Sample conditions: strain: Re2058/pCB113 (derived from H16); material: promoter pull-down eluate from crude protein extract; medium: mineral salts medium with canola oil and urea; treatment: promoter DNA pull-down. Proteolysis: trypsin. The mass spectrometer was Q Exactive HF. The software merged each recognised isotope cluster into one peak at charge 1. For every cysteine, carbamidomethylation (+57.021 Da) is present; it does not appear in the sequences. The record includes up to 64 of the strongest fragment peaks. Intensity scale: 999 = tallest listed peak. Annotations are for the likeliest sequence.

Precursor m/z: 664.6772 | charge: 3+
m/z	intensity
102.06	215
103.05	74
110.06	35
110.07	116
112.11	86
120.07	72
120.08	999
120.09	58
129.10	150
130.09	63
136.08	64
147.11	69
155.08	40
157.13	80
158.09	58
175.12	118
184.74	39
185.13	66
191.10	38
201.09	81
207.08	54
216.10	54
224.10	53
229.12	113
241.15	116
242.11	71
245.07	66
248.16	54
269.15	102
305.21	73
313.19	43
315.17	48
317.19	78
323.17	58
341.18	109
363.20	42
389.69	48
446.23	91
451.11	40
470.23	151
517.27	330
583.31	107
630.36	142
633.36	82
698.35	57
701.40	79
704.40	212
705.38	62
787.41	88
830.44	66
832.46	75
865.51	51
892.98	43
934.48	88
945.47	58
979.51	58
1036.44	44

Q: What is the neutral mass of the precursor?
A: 1991.010 Da [(m/z − 1.00728) × 3].

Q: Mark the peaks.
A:
102.06,immonium E
110.07,immonium H
120.08,immonium F
155.08,internal-PG
157.13,internal-AI-CO
158.09,y1-NH3
175.12,y1
185.13,internal-AI
201.09,internal-EA
229.12,b2
317.19,y3
323.17,internal-PPGA
446.23,y4
517.27,y5
630.36,y6
701.40,y7
787.41,b8
830.44,y8
934.48,b9
945.47,y9

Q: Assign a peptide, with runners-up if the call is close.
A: LDVHPPGAFLDEAIAEAAR [99%]

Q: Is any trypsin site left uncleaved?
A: No, none.